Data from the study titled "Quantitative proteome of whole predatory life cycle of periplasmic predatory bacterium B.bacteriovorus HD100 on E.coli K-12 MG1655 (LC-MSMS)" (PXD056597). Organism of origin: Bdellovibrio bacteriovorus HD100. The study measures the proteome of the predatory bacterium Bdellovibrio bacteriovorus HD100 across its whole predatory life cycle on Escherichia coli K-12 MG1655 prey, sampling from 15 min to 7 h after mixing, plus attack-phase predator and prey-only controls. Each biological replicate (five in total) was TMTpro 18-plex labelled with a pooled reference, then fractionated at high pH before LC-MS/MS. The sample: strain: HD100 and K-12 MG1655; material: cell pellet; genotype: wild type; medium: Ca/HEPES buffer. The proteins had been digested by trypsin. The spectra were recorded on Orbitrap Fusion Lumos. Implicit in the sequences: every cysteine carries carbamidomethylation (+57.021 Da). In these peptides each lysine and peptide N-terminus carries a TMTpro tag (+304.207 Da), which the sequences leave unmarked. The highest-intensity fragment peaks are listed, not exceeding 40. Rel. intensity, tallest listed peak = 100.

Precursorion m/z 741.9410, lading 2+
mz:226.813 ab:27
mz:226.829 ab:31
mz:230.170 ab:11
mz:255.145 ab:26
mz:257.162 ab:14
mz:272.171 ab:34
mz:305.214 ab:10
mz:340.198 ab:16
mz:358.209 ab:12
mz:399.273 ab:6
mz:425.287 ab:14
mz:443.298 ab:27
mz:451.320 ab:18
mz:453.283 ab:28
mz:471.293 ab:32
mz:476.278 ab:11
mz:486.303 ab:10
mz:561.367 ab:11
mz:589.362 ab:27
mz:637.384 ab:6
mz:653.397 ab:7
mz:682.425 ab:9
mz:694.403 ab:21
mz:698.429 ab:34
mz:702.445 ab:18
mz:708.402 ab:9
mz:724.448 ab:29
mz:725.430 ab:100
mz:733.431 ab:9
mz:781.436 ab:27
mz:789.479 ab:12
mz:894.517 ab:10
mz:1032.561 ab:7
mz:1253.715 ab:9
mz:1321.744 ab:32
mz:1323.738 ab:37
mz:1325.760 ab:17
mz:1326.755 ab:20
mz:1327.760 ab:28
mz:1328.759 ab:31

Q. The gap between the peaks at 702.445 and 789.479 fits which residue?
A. The gap equals 87.034 and corresponds to serine (S), which has a residue mass of 87.032.

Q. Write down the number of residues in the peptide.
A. Residue count: 9.

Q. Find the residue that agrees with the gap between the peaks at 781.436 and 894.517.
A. Gap of 113.081 observed, consistent with residue mass 113.084 for leucine or isoleucine (L/I).

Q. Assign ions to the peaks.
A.
451.320: y1 +K
637.384: y3 +GE
694.403: y4 +G
781.436: y5 +S
894.517: y6 +L
476.278: b2 +GN
589.362: b3 +L
702.445: b4 +L
789.479: b5 +S
1032.561: b8 +GGE
561.367: a3
733.431: precursor-17^2+
305.214: intact tag

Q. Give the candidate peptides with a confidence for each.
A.
- GNLLSGGEK [99%]

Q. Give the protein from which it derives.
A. ABC transporter, nucleotide binding/ATPase protein (ygaD, Q6MRD0), residues 470 to 478.

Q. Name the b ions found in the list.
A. b2, b3, b4, b5 and b8.